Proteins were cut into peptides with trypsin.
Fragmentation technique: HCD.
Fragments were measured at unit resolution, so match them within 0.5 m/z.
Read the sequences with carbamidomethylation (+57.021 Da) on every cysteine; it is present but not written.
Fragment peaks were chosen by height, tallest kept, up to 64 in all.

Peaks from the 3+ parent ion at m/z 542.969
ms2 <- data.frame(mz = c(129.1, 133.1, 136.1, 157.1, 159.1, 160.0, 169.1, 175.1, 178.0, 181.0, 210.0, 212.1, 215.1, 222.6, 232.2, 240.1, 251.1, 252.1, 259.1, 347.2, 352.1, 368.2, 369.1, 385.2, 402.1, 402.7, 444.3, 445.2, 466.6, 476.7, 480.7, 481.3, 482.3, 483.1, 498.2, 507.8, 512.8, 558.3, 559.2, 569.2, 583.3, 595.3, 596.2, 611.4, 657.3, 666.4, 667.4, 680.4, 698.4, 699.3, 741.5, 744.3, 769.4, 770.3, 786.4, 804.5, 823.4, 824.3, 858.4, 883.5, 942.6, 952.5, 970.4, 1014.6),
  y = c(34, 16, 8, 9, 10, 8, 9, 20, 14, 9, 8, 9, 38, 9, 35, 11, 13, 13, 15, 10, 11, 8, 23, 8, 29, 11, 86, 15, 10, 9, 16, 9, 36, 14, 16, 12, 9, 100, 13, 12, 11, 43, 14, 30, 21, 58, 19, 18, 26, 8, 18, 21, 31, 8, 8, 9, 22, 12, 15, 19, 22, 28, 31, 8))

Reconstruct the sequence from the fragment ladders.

The precursor's neutral mass is 1625.885 Da, given m/z 542.969 and charge 3+.

y series, read from the C-terminus, starting from water plus a proton (19.018):
y1 175.1: +156.1 = R
y3 347.2: +172.1 = possibly A + T, or D + G (order not shown)
y4 444.3: +97.1 = P
y5 558.3: +114.0 = N
y6 657.3: +99.0 = V
y7 744.3: +87.0 = S
y8 858.4: +114.1 = N
Beyond the last y ion, up to the whole peptide (MH+): 768.5 = a gap that this step does not resolve

b series read N-terminus first; origin at a proton (1.007):
b? 498.2: +497.2 = a gap that this step does not resolve
b? 611.4: +113.2 = L/I
b? 698.4: +87.0 = S
b? 769.4: +71.0 = A
b? 883.5: +114.1 = N
b? 970.4: +86.9 = S

What the steps support is <gap 497.2>LSANSVNP<gap 172.1>R; they leave the rest open. L = Leu or Ile.

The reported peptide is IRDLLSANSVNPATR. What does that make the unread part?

497.2: IRDL, 497.296 by calculation
172.1: AT, 172.085 by calculation
Peptide mass: 1625.885 Da (calculated).

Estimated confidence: 99%
Peaks accounted for: 175.1: y1 | 347.2: y3 | 444.3: y4 | 222.6: y4^2+ | 558.3: y5 | 657.3: y6 | 744.3: y7 | 858.4: y8 | 498.2: b4 | 611.4: b5 | 698.4: b6 | 769.4: b7 | 883.5: b8 | 970.4: b9 | 157.1: y1-18 | 259.1: y2-17 | 368.2: b3-17 | 481.3: b4-17 | 680.4: b6-18 | 952.5: b9-18 | 583.3: b11-18^2+ or a5 | 445.2: y4 13C | 559.2: y5 13C | 699.3: b6 13C | 770.3: b7 13C